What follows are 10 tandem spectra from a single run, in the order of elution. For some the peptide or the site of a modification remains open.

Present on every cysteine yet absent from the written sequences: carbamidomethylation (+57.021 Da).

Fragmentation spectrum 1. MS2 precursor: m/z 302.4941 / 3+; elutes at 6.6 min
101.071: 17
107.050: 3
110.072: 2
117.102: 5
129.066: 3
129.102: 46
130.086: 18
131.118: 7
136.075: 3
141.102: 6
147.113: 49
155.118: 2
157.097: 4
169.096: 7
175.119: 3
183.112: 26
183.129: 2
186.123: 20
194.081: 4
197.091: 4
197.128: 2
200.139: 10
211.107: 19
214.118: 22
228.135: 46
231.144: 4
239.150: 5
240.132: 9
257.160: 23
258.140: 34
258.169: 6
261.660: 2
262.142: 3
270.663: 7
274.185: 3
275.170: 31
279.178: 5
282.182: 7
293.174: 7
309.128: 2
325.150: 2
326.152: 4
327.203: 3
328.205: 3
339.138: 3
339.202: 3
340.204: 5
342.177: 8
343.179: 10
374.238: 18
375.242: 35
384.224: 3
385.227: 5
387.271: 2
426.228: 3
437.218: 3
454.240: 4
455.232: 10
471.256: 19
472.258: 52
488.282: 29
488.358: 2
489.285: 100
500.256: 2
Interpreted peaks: no ion series assigned
Assignment: not identified

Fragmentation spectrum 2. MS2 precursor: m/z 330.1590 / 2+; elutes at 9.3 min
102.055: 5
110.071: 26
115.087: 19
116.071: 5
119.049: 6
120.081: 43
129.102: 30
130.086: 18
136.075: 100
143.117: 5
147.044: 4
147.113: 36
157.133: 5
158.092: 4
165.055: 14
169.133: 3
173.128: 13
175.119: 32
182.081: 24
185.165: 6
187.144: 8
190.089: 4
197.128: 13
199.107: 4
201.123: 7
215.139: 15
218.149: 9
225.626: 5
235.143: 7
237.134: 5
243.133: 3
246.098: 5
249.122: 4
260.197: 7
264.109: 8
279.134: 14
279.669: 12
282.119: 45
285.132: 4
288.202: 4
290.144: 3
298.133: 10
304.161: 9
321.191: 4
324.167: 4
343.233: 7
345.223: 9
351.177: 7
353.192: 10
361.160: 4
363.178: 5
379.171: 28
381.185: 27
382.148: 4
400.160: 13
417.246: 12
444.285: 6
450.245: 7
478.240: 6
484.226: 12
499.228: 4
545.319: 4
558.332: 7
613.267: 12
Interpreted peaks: no ion series assigned
Assignment: unidentified

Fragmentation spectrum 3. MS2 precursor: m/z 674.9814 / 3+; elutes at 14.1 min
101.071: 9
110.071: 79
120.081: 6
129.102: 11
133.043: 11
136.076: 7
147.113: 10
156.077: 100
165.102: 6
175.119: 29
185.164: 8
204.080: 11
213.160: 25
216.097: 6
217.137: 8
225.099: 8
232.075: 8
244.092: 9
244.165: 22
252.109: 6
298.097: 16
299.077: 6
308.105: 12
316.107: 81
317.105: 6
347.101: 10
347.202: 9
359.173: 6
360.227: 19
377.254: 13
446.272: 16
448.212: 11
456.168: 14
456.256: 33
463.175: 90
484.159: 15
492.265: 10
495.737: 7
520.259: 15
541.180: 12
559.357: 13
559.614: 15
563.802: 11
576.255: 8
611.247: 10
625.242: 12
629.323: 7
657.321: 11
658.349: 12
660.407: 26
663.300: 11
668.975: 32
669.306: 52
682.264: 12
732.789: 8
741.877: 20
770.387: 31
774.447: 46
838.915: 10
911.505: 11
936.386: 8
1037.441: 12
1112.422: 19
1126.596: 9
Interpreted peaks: no ion series assigned
Assignment: no peptide assigned

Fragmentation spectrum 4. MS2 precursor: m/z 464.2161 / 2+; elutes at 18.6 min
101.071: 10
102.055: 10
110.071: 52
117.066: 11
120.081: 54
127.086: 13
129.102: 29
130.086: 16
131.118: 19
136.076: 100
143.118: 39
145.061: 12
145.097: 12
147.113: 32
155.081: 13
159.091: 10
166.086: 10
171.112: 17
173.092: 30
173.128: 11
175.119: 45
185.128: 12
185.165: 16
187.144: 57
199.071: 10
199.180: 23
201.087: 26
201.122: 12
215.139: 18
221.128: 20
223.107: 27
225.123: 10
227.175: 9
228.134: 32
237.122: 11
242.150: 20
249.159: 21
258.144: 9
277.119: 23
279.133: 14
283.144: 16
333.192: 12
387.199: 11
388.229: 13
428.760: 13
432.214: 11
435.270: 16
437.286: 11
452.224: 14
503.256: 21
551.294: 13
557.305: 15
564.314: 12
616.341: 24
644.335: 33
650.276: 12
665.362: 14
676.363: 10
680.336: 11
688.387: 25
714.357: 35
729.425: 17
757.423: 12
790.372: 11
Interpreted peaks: 175.119 = y1 +R | 435.270 = y3 +FL | 564.314 = y4 +E | 665.362 = y5 +T | 199.071 = b2-64 | 432.214 = parent-64(2+) | 102.055 = Imm-E | 120.081 = Imm-F
Assignment: M[Oxidation]DTEFLR
Confidence in the match: 0.90
Error: +0.9 ppm; Intensity explained: 13%

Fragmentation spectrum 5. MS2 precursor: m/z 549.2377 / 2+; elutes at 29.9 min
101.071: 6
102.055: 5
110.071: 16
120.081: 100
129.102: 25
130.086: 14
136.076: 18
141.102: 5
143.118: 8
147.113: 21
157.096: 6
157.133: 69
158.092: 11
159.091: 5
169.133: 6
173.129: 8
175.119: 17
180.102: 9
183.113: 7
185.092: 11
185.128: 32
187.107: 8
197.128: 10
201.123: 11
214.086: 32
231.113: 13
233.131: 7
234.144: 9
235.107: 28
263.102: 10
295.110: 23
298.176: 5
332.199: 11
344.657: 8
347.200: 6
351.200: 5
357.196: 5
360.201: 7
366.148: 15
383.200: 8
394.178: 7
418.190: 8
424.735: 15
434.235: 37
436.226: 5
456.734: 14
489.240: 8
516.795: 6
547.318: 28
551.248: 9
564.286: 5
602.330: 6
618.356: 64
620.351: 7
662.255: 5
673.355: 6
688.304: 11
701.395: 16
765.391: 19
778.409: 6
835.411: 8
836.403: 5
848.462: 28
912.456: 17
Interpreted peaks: 147.113 = y1 +K | 234.144 = y2 +S | 436.226 = y4 +MA | 551.248 = y5 +D | 688.304 = y6 +H | 344.657 = y6(2+) | 418.190 = y7(2+) +F | 263.102 = b2 +DF | 662.255 = b5 +FHD | 129.102 = y1-18 | 130.086 = y1-17 | 235.107 = a2 | 110.071 = Imm-H | 120.081 = Imm-F
Assignment: DFFHDMASK
Confidence in the match: 0.99
Error: -3.6 ppm; Intensity explained: 28%

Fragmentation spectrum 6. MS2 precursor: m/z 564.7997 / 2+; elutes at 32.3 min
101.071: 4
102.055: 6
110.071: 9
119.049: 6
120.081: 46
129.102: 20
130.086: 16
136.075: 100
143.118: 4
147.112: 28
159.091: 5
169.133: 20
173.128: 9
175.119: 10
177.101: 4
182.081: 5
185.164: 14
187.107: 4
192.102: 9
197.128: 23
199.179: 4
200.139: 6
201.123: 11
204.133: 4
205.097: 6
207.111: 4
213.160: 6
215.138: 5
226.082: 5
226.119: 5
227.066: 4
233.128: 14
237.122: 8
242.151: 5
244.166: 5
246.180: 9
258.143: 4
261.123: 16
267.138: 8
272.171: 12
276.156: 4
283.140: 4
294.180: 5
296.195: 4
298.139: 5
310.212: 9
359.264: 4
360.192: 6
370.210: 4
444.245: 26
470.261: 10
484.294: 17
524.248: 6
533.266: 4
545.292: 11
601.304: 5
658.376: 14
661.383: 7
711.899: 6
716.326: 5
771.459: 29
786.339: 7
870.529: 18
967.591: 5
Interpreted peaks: 147.112 = y1 +K | 276.156 = y2 +E | 470.261 = y4 +PP | 601.304 = y5 +M | 716.326 = y6 +D | 201.123 = b2 +IS | 129.102 = y1-18 | 130.086 = y1-17 | 258.143 = y2-18 | 296.195 = b3-18 | 173.128 = a2 | 102.055 = Imm-E
Assignment: ISLVDMPPEK
Confidence in the match: 0.90
Error: -4.2 ppm; Intensity explained: 17%

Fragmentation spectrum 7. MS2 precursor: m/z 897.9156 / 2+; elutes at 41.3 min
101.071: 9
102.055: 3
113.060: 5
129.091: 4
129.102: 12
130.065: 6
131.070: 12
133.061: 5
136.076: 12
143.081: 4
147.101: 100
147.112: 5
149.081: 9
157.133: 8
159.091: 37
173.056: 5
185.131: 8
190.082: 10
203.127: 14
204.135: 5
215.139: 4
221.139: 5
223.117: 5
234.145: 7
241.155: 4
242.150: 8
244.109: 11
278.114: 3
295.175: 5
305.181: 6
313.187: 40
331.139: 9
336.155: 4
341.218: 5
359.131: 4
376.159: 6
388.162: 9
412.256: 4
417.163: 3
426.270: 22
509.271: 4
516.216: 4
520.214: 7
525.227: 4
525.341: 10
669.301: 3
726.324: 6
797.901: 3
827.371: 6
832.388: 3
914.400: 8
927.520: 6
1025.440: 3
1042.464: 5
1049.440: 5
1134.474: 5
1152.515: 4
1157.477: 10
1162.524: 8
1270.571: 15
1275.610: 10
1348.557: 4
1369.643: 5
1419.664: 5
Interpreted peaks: 147.112 = y1 +K | 234.145 = y2 +S | 1152.515 = y10 | 417.163 = b4 | 129.102 = y1-18 | 102.055 = Imm-E
Assignment: ATDEILSIELNCSDSK
Confidence in the match: 0.25
Close rivals: another sequence or form (confidence 0.75)
Probable second peptide in the scan: AIQLVLDQSTGCGFASK, 2+, precursor 897.96. Ions: 305.181 = y3 | 313.187 = b3 | 426.270 = b4 | 509.271 = y5 | 525.341 = b5 | 669.301 = y6 | 726.324 = y7 | 827.371 = y8 | 914.400 = y9 | 1042.464 = y10 | 1270.571 = y12 | 1369.643 = y13

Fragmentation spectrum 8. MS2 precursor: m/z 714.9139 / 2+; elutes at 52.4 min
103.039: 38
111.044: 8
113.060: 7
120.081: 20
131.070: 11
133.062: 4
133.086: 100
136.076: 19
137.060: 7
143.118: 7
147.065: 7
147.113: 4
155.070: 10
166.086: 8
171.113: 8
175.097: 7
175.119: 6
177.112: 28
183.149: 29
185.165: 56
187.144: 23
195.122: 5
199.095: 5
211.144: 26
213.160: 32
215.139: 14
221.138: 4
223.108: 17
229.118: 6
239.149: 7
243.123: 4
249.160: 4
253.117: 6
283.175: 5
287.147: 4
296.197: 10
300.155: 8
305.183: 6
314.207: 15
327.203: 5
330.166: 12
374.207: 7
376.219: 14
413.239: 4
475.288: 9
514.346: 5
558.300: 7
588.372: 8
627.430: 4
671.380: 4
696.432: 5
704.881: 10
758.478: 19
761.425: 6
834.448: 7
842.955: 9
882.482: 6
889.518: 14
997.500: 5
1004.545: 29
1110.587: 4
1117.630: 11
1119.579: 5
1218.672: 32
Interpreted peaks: no ion series assigned
Assignment: unknown

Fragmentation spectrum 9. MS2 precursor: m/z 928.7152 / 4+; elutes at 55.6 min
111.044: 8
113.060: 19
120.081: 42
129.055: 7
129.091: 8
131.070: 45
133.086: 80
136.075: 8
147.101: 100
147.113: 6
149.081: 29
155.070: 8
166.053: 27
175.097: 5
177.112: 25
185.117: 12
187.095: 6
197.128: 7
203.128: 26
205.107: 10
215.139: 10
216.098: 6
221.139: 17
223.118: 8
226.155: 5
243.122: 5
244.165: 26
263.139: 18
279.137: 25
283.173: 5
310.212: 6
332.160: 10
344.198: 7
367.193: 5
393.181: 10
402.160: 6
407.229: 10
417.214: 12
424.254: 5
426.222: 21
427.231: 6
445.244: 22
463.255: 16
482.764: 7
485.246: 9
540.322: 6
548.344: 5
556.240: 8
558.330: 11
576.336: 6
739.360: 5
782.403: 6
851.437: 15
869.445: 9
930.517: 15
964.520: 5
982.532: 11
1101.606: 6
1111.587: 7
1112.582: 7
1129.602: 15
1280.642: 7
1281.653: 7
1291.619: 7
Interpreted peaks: no ion series assigned
Assignment: unidentified

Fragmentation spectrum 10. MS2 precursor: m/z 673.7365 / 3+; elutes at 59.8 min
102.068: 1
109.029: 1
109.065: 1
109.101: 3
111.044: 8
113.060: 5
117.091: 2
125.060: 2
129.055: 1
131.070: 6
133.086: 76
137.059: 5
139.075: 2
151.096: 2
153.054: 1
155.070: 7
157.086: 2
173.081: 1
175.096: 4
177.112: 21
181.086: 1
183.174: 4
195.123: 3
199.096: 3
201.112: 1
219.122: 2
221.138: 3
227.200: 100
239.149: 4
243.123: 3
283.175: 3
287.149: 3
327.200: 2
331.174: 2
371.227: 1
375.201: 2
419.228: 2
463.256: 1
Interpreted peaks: no ion series assigned
Assignment: no confident match

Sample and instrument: This sample is of Arabidopsis thaliana origin. Sample details: material: anthers; time: flower stage 12-15; genotype: wild type; extract: anti-FLAG immunoprecipitation. Protease: trypsin. Fragmentation was carried out by HCD, with LTQ as the instrument.